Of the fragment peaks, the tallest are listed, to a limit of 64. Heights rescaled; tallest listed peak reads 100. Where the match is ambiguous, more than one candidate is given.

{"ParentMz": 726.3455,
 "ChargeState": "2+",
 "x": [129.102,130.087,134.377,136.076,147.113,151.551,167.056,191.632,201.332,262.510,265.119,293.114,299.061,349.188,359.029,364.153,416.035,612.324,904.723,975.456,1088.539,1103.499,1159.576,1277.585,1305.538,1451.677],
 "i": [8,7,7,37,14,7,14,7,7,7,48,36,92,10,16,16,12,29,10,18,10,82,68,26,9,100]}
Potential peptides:
- YEALVNYIDAMK + a sodium ion in place of a proton (+21.982 Da) (site open), probability 40%
- something unlisted, probability 60%
Peak annotations:
* 1451.677 = precursor+
* 1103.499 = b(9)+
* 1159.576 = y(10)+
* 265.119 = a(2)+
* 136.076 = immonium Y
* 293.114 = b(2)+
* 975.456 = y(8)+
* 364.153 = b(3)+
* 147.113 = y(1)+
* 349.188 = y(3)+
* 1088.539 = y(9)+
* 129.102 = y(1)-H2O+
* 130.087 = y(1)-NH3+

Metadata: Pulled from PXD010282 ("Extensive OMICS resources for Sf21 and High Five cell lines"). The study covers Spodoptera frugiperda and Trichoplusia ni. Sample conditions: strain: High Five; material: cells; extract: tryptic peptides, high pH reversed-phase prefractionated; method: MaxQuant Andromeda peak list, HCD FTMS. Digested with trypsin. Fragment peaks have been charge-reduced to 1+ wherever their charge could be determined.